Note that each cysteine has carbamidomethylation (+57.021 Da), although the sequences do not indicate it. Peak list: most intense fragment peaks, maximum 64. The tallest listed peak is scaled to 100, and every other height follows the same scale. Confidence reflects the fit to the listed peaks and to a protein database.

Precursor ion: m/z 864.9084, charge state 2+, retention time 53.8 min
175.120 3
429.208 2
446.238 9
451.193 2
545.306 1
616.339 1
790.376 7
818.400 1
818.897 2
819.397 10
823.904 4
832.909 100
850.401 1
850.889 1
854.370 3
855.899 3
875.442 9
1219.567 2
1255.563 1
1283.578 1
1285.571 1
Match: M[+15.9949]QSLQLDCVAVPSSR plus a sodium ion in place of a proton (+21.982 Da), site not determined
Confidence in the match: tentative
Not ruled out: none close
Peak annotations:
y(1) 175.120
y(4)-NH3 429.208
y(4) 446.238
y(5) 545.306
y(6) 616.339
b(7)-CH4SO 790.376
precursor-CH4SO++ 832.909
b(7) 854.370
precursor-H2O++ 855.899
y(8) 875.442
b(11) 1283.578

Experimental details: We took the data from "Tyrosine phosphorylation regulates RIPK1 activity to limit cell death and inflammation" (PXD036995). Organism(s): Homo sapiens. Recorded for this sample: strain: HEK293T; material: cells; genotype: overexpression of Flag-tagged human RIPK1; treatment: anti-Flag pull-down of Flag-RIPK1; extract: anti-Flag immunoprecipitate, in-gel tryptic digest. The peptides come from proteins digested with trypsin. Measured on Orbitrap Fusion (HCD).